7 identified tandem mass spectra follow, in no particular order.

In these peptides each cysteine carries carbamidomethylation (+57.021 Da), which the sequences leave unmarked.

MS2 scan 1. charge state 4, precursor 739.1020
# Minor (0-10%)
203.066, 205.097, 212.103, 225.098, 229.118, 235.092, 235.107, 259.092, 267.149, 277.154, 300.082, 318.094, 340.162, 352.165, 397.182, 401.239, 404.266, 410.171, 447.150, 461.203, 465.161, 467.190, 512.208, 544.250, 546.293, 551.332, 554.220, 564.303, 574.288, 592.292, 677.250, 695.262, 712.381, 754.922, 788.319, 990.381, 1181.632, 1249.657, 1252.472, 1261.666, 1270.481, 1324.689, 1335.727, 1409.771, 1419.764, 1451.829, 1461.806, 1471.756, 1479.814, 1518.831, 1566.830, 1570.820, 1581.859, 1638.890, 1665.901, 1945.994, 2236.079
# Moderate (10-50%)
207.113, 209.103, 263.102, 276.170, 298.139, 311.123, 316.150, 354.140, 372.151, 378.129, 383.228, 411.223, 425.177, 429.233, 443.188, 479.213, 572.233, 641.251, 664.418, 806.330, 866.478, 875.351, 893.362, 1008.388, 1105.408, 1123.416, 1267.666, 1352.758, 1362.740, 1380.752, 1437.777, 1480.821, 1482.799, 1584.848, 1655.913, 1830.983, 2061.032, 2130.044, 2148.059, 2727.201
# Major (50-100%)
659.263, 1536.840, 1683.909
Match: FKKFISDKDASIVGFFDDSFSEAHSE
P(correct): 99%
Calculated mass: 2952.3818 Da | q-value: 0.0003 | From protein: Protein disulfide-isomerase A3 (PDIA3, P30101) | Order not fixed by the main ion series: F1-K2, S6-D7, K8-S11, S25-E26
Fragment ions:
* 235.092 = y2
* 372.151 = y3
* 443.188 = y4
* 572.233 = y5
* 659.263 = y6
* 806.330 = y7
* 893.362 = y8
* 1008.388 = y9
* 1123.416 = y10
* 1270.481 = y11
* 276.170 = b2
* 404.266 = b3
* 551.332 = b4
* 664.418 = b5
* 866.478 = b7
* 1267.666 = b11
* 1380.752 = b12
* 1479.814 = b13
* 1536.840 = b14
* 1683.909 = b15
* 1830.983 = b16
* 1945.994 = b17
* 2061.032 = b18
* 2148.059 = b19
* 354.140 = y3-H2O
* 425.177 = y4-H2O
* 554.220 = y5-H2O
* 641.251 = y6-H2O
* 788.319 = y7-H2O
* 875.351 = y8-H2O
* 990.381 = y9-H2O
* 1105.408 = y10-H2O
* 1252.472 = y11-H2O
* 546.293 = b9-H2O(2+)
* 1249.657 = b11-H2O
* 1362.740 = b12-H2O
* 1461.806 = b13-H2O
* 1518.831 = b14-H2O
* 1665.901 = b15-H2O
* 2130.044 = b19-H2O
* 1352.758 = a12
* 1451.829 = a13
* 1655.913 = a15
* 203.066 = internal SD
* 205.097 = internal GF
* 207.113 = internal SF-CO
* 209.103 = internal AH
* 225.098 = internal HS
* 235.107 = internal SF
* 263.102 = internal FD
* 298.139 = internal ISD-H2O
* 300.082 = internal DDS-H2O
* 316.150 = internal ISD
* 318.094 = internal DDS
* 352.165 = internal GFF
* 378.129 = internal FDD
* 410.171 = internal FFD
* 465.161 = internal FDDS
* 467.190 = internal GFFD

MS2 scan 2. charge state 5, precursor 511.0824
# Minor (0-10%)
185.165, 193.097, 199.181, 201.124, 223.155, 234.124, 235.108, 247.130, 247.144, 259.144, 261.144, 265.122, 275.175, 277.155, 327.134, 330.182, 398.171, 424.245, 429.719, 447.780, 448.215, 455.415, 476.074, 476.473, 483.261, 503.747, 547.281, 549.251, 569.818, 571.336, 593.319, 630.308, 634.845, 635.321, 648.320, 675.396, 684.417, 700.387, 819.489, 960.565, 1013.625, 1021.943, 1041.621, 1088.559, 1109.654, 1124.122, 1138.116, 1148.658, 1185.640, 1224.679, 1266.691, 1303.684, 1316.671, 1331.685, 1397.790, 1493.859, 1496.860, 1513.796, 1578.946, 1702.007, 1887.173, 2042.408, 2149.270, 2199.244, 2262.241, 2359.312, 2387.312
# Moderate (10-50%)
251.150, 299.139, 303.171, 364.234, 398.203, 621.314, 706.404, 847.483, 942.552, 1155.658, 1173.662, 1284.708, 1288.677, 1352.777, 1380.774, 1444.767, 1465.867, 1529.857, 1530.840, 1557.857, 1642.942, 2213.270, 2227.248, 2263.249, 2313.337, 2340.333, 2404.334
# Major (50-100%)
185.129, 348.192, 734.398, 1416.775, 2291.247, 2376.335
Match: YGRPFLIIKDQDRKSRLM[Oxidation]GLE
P(correct): 85%
Calculated mass: 2550.3741 Da | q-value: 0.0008 | From protein: T-complex protein 1 subunit epsilon (CCT5, P48643) | Order not fixed by the main ion series: Y1-F5, K9-G19
Fragment ions:
* 261.144 = y2
* 621.314 = b5
* 734.398 = b6
* 847.483 = b7
* 424.245 = b7(2+)
* 960.565 = b8
* 2291.247 = b19
* 2404.334 = b20
* 1041.621 = y9-CH4SO
* 1284.708 = y11-CH4SO
* 1331.685 = y11-NH3
* 942.552 = b8-H2O
* 2227.248 = b19-CH4SO
* 2340.333 = b20-CH4SO
* 2387.312 = b20-NH3
* 193.097 = a2
* 593.319 = a5
* 706.404 = a6
* 819.489 = a7
* 2263.249 = a19
* 2376.335 = a20

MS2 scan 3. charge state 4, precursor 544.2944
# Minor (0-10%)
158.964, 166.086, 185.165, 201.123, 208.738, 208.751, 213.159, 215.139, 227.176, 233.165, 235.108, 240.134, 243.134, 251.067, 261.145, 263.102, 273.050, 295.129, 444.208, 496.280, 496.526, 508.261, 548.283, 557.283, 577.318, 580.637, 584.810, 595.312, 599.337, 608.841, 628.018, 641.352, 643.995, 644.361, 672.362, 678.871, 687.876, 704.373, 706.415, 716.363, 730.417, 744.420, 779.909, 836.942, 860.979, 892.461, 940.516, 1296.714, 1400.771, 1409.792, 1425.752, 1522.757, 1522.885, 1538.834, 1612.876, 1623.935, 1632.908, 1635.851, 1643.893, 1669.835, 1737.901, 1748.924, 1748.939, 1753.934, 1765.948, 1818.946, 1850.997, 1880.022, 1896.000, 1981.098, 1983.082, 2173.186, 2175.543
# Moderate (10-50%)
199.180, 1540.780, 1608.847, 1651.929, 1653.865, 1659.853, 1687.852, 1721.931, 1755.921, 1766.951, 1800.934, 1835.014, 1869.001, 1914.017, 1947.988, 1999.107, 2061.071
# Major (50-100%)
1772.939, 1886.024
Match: LLEKDRQNRLGAKEDFLE
P(correct): 95%
Calculated mass: 2173.1491 Da | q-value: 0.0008 | From protein: Serine/threonine-protein kinase Sgk3 (SGK3, Q96BR1) | Order not fixed by the main ion series: K4-D5, R6-K13, L17-E18
Fragment ions:
* 261.145 = y2
* 1818.946 = y15
* 1947.988 = y16
* 2061.071 = y17
* 227.176 = b2
* 599.337 = b5
* 1522.885 = b13
* 1651.929 = b14
* 1766.951 = b15
* 1914.017 = b16
* 243.134 = y2-H2O
* 779.909 = y13-NH3(2+)
* 1800.934 = y15-H2O
* 1748.939 = b15-H2O
* 1896.000 = b16-H2O
* 199.180 = a2
* 1623.935 = a14
* 1886.024 = a16
* 444.208 = internal AKED

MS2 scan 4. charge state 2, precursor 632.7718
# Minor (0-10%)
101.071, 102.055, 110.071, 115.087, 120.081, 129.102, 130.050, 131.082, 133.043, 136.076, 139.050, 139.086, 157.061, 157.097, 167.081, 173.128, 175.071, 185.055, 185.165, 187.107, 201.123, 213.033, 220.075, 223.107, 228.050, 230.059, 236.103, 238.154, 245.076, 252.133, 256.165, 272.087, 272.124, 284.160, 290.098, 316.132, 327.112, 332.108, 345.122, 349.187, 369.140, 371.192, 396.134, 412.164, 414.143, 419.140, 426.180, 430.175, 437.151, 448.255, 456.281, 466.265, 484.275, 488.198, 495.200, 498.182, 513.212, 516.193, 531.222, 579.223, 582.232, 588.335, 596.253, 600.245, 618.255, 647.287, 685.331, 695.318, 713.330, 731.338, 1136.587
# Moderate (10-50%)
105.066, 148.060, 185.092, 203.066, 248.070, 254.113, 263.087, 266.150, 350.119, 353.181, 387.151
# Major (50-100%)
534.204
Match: SCPSVSIPSSDE
P(correct): 99%
Calculated mass: 1263.5289 Da | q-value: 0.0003 | From protein: Serine/threonine-protein kinase Sgk3 (SGK3, Q96BR1) | Order not fixed by the main ion series: S1-C2, S4-V5
Fragment ions:
* 148.060 = y1
* 263.087 = y2
* 350.119 = y3
* 437.151 = y4
* 534.204 = y5
* 647.287 = y6
* 248.070 = b2
* 345.122 = b3
* 531.222 = b5
* 618.255 = b6
* 731.338 = b7
* 130.050 = y1-H2O
* 245.076 = y2-H2O
* 332.108 = y3-H2O
* 419.140 = y4-H2O
* 516.193 = y5-H2O
* 230.059 = b2-H2O
* 327.112 = b3-H2O
* 414.143 = b4-H2O
* 513.212 = b5-H2O
* 600.245 = b6-H2O
* 713.330 = b7-H2O
* 220.075 = a2
* 157.061 = internal SS-H2O
* 157.097 = internal PS-CO
* 167.081 = internal PS-H2O
* 173.128 = internal SI-CO
* 175.071 = internal SS
* 185.055 = internal SD-H2O
* 185.092 = internal PS
* 187.107 = internal SV
* 201.123 = internal SI
* 203.066 = internal SD
* 254.113 = internal PSS-H2O
* 266.150 = internal PSV-H2O
* 272.087 = internal SSD-H2O
* 272.124 = internal PSS
* 284.160 = internal PSV
* 290.098 = internal SSD
* 371.192 = internal PSVS
* 387.151 = internal PSSD
* 484.275 = internal PSVSI
* 102.055 = immonium E
* 133.043 = immonium C(cam)

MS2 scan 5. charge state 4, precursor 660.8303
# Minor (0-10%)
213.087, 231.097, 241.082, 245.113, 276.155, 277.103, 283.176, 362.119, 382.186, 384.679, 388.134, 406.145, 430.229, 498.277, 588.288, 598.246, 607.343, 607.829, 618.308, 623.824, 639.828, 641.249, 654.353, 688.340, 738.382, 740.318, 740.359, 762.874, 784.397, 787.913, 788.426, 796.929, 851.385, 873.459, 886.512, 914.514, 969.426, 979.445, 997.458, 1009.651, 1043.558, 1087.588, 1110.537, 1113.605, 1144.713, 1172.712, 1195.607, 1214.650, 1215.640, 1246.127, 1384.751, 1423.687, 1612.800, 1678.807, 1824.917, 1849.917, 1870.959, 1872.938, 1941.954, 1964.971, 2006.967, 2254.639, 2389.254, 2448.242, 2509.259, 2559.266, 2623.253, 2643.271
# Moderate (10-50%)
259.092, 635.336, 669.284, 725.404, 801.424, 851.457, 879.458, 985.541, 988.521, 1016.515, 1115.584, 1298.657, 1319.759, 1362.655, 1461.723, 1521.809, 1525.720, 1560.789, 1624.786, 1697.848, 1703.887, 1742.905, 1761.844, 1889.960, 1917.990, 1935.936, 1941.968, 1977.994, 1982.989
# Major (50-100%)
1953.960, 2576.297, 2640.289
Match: NRQVHPFHVYPQPGM[Oxidation]QRFRTE
P(correct): 90%
Calculated mass: 2639.2928 Da | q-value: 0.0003 | From protein: BAG family molecular chaperone regulator 3 (BAG3, O95817) | Order not fixed by the main ion series: N1-V4, P6-F7, P11-E21
Fragment ions:
* 1362.655 = y11
* 1525.720 = y12
* 1624.786 = y13
* 1761.844 = y14
* 498.277 = b4
* 635.336 = b5
* 879.458 = b7
* 1016.515 = b8
* 1115.584 = b9
* 639.828 = b10(2+)
* 231.097 = y2-H2O
* 1298.657 = y11-CH4SO
* 1461.723 = y12-CH4SO
* 1560.789 = y13-CH4SO
* 1697.848 = y14-CH4SO
* 1941.968 = y16-CH4SO
* 382.186 = b3-NH3
* 618.308 = b5-NH3
* 607.343 = a5
* 851.457 = a7
* 988.521 = a8
* 1087.588 = a9
* 2640.289 = precursor

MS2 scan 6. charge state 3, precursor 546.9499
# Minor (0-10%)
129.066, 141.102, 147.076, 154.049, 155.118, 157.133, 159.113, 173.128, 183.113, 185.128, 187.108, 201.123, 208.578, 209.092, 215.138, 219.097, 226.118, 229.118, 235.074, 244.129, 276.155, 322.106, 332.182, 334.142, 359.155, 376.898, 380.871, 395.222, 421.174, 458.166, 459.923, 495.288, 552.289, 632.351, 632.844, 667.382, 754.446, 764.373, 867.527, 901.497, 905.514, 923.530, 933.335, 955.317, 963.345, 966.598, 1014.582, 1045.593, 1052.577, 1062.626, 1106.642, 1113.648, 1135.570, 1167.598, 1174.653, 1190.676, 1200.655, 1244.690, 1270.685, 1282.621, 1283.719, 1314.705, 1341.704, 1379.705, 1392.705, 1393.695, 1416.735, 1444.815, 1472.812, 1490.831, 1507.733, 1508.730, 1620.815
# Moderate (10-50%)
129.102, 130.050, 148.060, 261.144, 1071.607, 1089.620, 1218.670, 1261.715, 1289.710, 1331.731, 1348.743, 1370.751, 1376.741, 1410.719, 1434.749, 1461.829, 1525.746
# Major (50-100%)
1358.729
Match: LDKDDESLRKYKE
P(correct): 99%
Calculated mass: 1637.8261 Da | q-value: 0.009 | From protein: Rho GDP-dissociation inhibitor 1 (ARHGDIA, P52565) | Order not fixed by the main ion series: S7-Y11
Fragment ions:
* 148.060 = y1
* 276.155 = y2
* 923.530 = y7
* 1052.577 = y8
* 1167.598 = y9
* 1282.621 = y10
* 1410.719 = y11
* 1525.746 = y12
* 229.118 = b2
* 130.050 = y1-H2O
* 905.514 = y7-H2O
* 1392.705 = y11-H2O
* 1393.695 = y11-NH3
* 1507.733 = y12-H2O
* 1508.730 = y12-NH3
* 201.123 = a2

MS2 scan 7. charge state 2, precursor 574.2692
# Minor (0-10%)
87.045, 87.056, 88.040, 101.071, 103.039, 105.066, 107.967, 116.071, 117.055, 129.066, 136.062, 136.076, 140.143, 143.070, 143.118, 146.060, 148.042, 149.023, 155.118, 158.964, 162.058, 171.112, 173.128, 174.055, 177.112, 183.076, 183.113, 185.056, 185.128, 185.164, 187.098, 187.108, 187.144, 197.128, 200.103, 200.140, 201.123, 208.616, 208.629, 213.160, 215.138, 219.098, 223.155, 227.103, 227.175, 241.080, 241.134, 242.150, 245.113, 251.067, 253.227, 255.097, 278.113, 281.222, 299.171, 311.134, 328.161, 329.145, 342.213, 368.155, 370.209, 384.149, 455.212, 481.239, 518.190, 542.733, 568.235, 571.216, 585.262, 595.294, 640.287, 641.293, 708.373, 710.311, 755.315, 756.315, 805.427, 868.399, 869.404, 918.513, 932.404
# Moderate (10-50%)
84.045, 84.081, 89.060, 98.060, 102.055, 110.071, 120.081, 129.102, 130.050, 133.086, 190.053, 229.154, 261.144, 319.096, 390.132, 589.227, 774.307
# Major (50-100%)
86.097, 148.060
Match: [Acetyl]-M[Oxidation]EAQAQGLLE
P(correct): 98%
Calculated mass: 1146.5227 Da | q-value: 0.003 | From protein: Tumor protein D53 (TPD52L1, Q16890) | Order not fixed by the main ion series: Q6-G7
Fragment ions:
* 148.060 = y1
* 261.144 = y2
* 190.053 = b1
* 319.096 = b2
* 390.132 = b3
* 518.190 = b4
* 589.227 = b5
* 774.307 = b7
* 130.050 = y1-H2O
* 255.097 = b2-CH4SO
* 571.216 = b5-H2O
* 710.311 = b7-CH4SO
* 162.058 = a1
* 299.171 = internal QGL
* 311.134 = internal EAQ-H2O
* 328.161 = internal QAQ
* 329.145 = internal EAQ
* 370.209 = internal AQGL
* 84.045 = immonium E-H2O
* 86.097 = immonium L/I
* 101.071 = immonium Q
* 102.055 = immonium E

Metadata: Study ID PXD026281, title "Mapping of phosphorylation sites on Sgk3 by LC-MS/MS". The sample under study is from Homo sapiens. The study maps phosphorylation sites on recombinant human Sgk3 kinase purified from two expression hosts, insect Sf9 cells and human HEK 293T cells, to check stimulation loop, turn motif and hydrophobic motif phosphorylation. Each purified protein was digested with GluC and analysed by LC-MS/MS. The digesting enzyme was Glu-C. Note that the instrument was Q Exactive. Charge deconvolution was applied to those fragments whose charge was readable.